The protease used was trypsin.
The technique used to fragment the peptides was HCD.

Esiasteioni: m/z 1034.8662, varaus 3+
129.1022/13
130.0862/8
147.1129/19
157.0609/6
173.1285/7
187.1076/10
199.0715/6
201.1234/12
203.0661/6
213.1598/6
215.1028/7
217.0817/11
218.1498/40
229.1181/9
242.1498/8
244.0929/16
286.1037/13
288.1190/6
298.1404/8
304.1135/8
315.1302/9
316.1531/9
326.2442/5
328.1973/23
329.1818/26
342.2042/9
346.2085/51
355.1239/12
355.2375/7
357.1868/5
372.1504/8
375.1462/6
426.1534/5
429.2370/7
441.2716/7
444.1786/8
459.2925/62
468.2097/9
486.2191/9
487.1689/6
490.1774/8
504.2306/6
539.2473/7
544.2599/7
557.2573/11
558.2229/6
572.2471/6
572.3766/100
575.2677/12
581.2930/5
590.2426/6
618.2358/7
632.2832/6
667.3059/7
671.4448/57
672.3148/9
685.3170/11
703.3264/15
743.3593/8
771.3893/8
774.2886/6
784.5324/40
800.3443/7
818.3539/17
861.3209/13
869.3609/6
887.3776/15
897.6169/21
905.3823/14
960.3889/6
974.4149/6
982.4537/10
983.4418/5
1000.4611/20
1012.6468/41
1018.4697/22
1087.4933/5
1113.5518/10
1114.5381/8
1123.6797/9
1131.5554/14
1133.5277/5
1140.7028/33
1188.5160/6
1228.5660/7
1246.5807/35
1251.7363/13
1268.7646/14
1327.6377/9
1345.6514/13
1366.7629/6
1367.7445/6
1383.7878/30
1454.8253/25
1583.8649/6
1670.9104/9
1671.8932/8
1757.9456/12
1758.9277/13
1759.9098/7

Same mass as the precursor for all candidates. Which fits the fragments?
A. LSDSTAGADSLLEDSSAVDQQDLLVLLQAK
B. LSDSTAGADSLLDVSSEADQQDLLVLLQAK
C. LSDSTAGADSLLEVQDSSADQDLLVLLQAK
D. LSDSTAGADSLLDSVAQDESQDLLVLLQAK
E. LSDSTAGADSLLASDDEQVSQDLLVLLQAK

B: LSDSTAGADSLLDVSSEADQQDLLVLLQAK. Matched b and y fragment ions: 22 for A, 28 for B, 20 for C, 22 for D and 20 for E.

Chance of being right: 99%
Labelled peaks: 129.10 (y1-18) | 130.09 (y1-17) | 147.11 (y1) | 173.13 (a2) | 187.11 (int VS) | 199.07 (int SE-18) | 201.12 (b2) | 203.07 (int SD) | 213.16 (int LV) | 215.10 (int DV) | 217.08 (int SE) | 218.15 (y2) | 229.12 (int LD) | 242.15 (int LQ) | 244.09 (int DQ) | 286.10 (int DST-18) | 288.12 (int SEA) | 298.14 (b3-18) | 304.11 (int DST) | 315.13 (int ADQ) | 316.15 (b3) | 326.24 (int LLV) | 328.20 (y3-18) | 329.18 (y3-17) | 342.20 (int LLD) | 346.21 (y3) | 355.24 (int LLQ) | 372.15 (int DQQ) | 429.24 (int DSLL) | 441.27 (int LLDV) | 459.29 (y4) | 486.22 (b5-18) | 504.23 (b5) | 557.26 (b6-18) | 572.38 (y5) | 575.27 (b6) | 632.28 (b7) | 671.44 (y6) | 685.32 (b8-18) | 703.33 (b8) | 784.53 (y7) | 800.34 (b9-18) | 818.35 (b9) | 887.38 (b10-18) | 897.62 (y8) | 905.38 (b10) | 1000.46 (b11-18) | 1012.65 (y9) | 1018.47 (b11) | 1113.55 (b12-18) | 1123.68 (y10-17) | 1131.56 (b12) | 1140.70 (y10) | 1228.57 (b13-18) | 1246.58 (b13) | 1251.74 (y11-17) | 1268.76 (y11) | 1327.64 (b14-18) | 1345.65 (b14) | 1366.76 (y12-17) | 1383.79 (y12) | 1454.83 (y13) | 1583.86 (y14) | 1670.91 (y15) | 1757.95 (y16)